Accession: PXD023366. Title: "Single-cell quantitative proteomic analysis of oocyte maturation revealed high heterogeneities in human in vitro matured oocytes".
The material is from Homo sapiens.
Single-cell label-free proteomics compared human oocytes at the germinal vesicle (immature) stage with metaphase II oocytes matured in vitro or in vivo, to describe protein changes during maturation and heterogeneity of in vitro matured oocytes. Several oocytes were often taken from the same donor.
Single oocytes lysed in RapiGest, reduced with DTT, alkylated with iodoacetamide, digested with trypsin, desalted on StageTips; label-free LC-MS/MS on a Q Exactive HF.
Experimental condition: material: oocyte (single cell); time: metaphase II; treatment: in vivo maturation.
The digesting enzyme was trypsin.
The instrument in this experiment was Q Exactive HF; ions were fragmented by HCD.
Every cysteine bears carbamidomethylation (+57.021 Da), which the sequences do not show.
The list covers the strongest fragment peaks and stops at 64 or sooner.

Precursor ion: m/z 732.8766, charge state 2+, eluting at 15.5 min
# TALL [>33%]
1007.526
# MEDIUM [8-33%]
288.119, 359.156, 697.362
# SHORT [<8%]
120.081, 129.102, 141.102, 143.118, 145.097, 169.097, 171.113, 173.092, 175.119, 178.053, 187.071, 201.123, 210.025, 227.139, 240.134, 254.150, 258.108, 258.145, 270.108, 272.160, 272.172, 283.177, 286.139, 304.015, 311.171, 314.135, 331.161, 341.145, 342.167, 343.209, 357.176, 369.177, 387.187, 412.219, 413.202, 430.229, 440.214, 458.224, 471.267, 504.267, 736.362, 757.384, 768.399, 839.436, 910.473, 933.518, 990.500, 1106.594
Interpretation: TADAVPAAAPEQAPR
Est. probability: 99%
Modifications: none; Calculated mass: 1463.7369 Da; Error: +1.2 ppm; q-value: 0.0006; Stretches of unproven order: T1-A2, A8-E11
Ions assigned: [(141.102, "int PA-CO"), (143.118, "int AV-CO"), (145.097, "a2"), (169.097, "int PA"), (171.113, "int AV"), (173.092, "b2"), (175.119, "y1"), (187.071, "int AD"), (240.134, "int PAA"), (258.108, "int EQ"), (270.108, "b3-H2O"), (272.172, "y2"), (286.139, "int DAV"), (288.119, "b3"), (311.171, "int PAAA"), (331.161, "a4"), (341.145, "b4-H2O"), (343.209, "y3"), (357.176, "int ADAV"), (359.156, "b4"), (369.177, "int AAPE"), (430.229, "a5"), (440.214, "b5-H2O"), (458.224, "b5"), (471.267, "y4"), (504.267, "y10^2"), (839.436, "y8"), (910.473, "y9"), (990.500, "y10-NH3"), (1007.526, "y10"), (1106.594, "y11")]